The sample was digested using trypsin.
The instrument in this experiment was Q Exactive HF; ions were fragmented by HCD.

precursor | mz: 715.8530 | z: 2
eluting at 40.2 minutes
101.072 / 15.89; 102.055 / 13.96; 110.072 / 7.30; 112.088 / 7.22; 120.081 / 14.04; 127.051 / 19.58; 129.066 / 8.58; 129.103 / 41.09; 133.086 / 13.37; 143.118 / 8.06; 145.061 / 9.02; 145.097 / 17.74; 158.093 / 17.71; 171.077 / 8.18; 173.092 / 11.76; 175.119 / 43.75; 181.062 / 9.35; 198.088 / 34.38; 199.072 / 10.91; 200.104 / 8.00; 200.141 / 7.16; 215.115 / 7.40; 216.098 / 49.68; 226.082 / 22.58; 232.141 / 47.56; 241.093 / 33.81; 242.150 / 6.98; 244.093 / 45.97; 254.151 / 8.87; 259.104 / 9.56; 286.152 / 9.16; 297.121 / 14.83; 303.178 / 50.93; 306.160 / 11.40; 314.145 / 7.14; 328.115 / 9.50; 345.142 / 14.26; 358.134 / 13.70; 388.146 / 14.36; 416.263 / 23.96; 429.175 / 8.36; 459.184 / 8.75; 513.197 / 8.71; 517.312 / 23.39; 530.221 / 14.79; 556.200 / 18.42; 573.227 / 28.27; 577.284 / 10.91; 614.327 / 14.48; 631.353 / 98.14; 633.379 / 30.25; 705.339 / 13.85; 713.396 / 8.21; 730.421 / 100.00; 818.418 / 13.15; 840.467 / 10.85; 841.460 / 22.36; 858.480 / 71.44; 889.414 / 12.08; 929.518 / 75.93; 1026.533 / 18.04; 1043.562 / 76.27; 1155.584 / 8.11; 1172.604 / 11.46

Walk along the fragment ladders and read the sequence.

Precursor: m/z 715.8530; charge: 2+; neutral mass: 1429.691 Da.

y ladder from the C-terminus, baseline water + proton = 19.018:
y1 175.119: +156.101 = R
y2 232.141: +57.022 = G
y3 303.178: +71.037 = A
y4 416.263: +113.085 = L/I
y5 517.312: +101.049 = T
y6 631.353: +114.041 = N
y7 730.421: +99.068 = V
y8 858.480: +128.059 = Q
y9 929.518: +71.038 = A
y10 1043.562: +114.044 = N
y11 1172.604: +129.042 = E
Intact peptide (MH+) less the final y ion: 258.09 = a gap consistent with E + E

The b-ion series, read from the N-terminus, with a start of 1.007 (one proton):
b ion 145.061: +144.054 = a gap (could be G + S, in either order)
b ion 259.104: +114.043 = N
b ion 388.146: +129.042 = E
b ion 573.227: +185.081 = a gap (could be A + N, or G + Q, in either order)

These singly charged ions give only part of the sequence: [144.054 Da]NENAQVNTLAGR. Mass does not tell L from I, so L stands for either.

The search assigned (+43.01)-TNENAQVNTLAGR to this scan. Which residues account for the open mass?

(+43.01)-T accounts for the 144.054 gap (calc. 144.053).
Calculated mass 1429.691 Da; observed 1429.691 Da.

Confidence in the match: 0.90
Annotated peaks:
- 101.072: Imm-Q
- 102.055: Imm-E
- 112.088: Imm-R-NH3
- 129.066: internal-AG
- 145.061: b1
- 158.093: y1-NH3
- 175.119: y1
- 198.088: internal-NT-H2O
- 200.104: internal-AQ
- 215.115: y2-NH3
- 216.098: internal-NT
- 226.082: internal-NE-H2O
- 232.141: y2
- 241.093: b2-H2O
- 242.150: internal-LAG
- 244.093: internal-NE
- 259.104: b2
- 286.152: y3-NH3
- 303.178: y3
- 314.145: internal-NAQ
- 358.134: internal-NEN
- 388.146: b3
- 416.263: y4
- 429.175: internal-NENA
- 517.312: y5
- 556.200: b5-NH3
- 573.227: b5
- 614.327: y6-NH3
- 631.353: y6
- 713.396: y7-NH3
- 730.421: y7
- 840.467: y8-H2O
- 841.460: y8-NH3
- 858.480: y8
- 929.518: y9
- 1026.533: y10-NH3
- 1043.562: y10
- 1155.584: y11-NH3
- 1172.604: y11